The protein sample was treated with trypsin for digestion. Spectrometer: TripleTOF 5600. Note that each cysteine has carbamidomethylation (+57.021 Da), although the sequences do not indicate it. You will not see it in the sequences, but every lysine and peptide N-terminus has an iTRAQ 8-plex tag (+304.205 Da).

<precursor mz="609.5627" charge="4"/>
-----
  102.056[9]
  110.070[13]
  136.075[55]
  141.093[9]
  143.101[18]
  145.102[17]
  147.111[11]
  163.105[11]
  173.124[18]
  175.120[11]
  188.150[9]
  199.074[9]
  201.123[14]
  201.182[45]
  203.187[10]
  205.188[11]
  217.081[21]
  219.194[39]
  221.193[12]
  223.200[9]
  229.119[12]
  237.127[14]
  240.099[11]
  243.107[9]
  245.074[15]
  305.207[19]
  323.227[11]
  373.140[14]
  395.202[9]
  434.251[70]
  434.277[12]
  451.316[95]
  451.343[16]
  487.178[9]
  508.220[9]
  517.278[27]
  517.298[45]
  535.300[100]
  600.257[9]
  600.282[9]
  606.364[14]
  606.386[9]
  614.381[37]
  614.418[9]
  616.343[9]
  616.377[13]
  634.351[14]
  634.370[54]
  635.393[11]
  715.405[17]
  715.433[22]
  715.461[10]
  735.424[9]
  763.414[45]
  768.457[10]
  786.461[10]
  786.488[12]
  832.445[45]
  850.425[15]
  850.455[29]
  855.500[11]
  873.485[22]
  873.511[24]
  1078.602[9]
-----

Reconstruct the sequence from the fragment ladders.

The precursor sits at m/z 609.5627 with charge 4+, so the neutral mass is 2434.222 Da.

The y-ion series, read from the C-terminus, with a start of 19.018 (water plus a proton):
y1 451.316: +432.298 = K(+304.21)
y2 614.381: +163.065 = Y
y3 715.433: +101.052 = T
y4 786.461: +71.028 = A
y5 873.511: +87.050 = S
Step from the final y ion to the whole peptide (MH+): 1561.72 = a gap, left open

b ladder, starting at 1.007 for a proton, read from the N-terminus:
b1 434.251: +433.244 = E with the terminal +304.21
b2 535.300: +101.049 = T
b3 634.370: +99.070 = V
b4 763.414: +129.044 = E
b5 850.455: +87.041 = S

Given the precursor mass, the b ion at 850.455 and the y ion at 873.511 break bonds that are 712.27 apart: a gap, left open

These steps get as far as ETVES[712.27 Da]SATYK, leaving the gaps open.

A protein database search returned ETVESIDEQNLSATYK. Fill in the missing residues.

712.27 Da is IDEQNL, whose residues add up to 712.339.
The whole peptide comes to 2434.269 Da, against 2434.222 measured.

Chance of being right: 99%
Assignments: 451.316 y1+ +K; 614.381 y2+ +Y; 715.433 y3+ +T; 786.461 y4+ +A; 873.511 y5+ +S; 434.251 b1+ +E; 535.300 b2+ +T; 634.370 b3+ +V; 763.414 b4+ +E; 850.455 b5+ +S; 768.457 y4-H2O+; 855.500 y5-H2O+; 517.298 b2-H2O+; 832.445 b5-H2O+; 606.386 a3+; 201.123 int. TV; 217.081 int. ES; 229.119 int. VE; 243.107 int. QN; 245.074 int. DE; 487.178 int. DEQN; 102.056 imm(E); 136.075 imm(Y)